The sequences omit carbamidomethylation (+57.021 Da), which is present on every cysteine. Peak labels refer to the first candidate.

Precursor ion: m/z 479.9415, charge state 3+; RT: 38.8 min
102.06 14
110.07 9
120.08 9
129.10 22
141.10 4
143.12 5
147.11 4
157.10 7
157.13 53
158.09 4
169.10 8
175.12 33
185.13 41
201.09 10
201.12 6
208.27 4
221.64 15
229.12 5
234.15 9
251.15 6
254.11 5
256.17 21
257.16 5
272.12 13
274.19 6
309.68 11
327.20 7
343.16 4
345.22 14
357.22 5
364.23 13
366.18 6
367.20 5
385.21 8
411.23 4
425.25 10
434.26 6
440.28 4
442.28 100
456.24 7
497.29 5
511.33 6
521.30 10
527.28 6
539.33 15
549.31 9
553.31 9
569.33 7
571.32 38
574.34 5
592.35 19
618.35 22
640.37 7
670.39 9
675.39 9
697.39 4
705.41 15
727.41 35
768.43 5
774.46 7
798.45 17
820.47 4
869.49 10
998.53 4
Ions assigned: 175.12 y1 +R, 274.19 y2 +V, 345.22 y3 +A, 442.28 y4 +P, 221.64 y4++, 571.32 y5 +E, 670.39 y6 +V, 727.41 y7 +G, 798.45 y8 +A, 869.49 y9 +A, 998.53 y10 +E, 185.13 b2 +AL, 256.17 b3 +A, 440.28 b5 +LA, 569.33 b6 +E, 640.37 b7 +A, 768.43 b9 +AG, 158.09 y1-NH3, 257.16 y2-NH3, 425.25 y4-NH3, 553.31 y5-H2O, 618.35 y13-H2O++, 157.13 a2, 129.10 internal-GV-CO, 141.10 internal-PA-CO, 157.10 internal-GV, 169.10 internal-PA, 201.09 internal-AE, 201.12 internal-VE-CO, 229.12 internal-VE, 254.11 internal-AEA-H2O, 272.12 internal-AEA, 343.16 internal-AEAA, 385.21 internal-ALAE, 102.06 immonium E
Interpretation: ALALAEAAGVEPAVR [almost certain]
Modified residues: none | Molecular formula: C63H108N18O20 | Theoretical neutral mass: 1436.7987 Da | Mass error: +2.7 ppm | Intensity explained: 72% | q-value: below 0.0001 | Precursor neutral mass: 1436.803 Da

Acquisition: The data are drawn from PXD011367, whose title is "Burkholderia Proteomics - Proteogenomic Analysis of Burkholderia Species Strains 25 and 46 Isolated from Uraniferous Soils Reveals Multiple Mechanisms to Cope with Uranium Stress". The sample analysed here came from Burkholderia sp. H5.7(2011). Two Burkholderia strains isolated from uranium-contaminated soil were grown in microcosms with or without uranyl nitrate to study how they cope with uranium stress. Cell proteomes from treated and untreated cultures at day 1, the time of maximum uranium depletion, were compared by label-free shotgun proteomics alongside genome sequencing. Recorded for this sample: strain: SRS-46; genome: SAMN08567954; material: cells; treatment: untreated (no uranium); dose: 0 µM uranium; time: 1 day; medium: 4 M medium with 0.04% yeast extract. Proteins were digested with trypsin. Instrument | Q Exactive.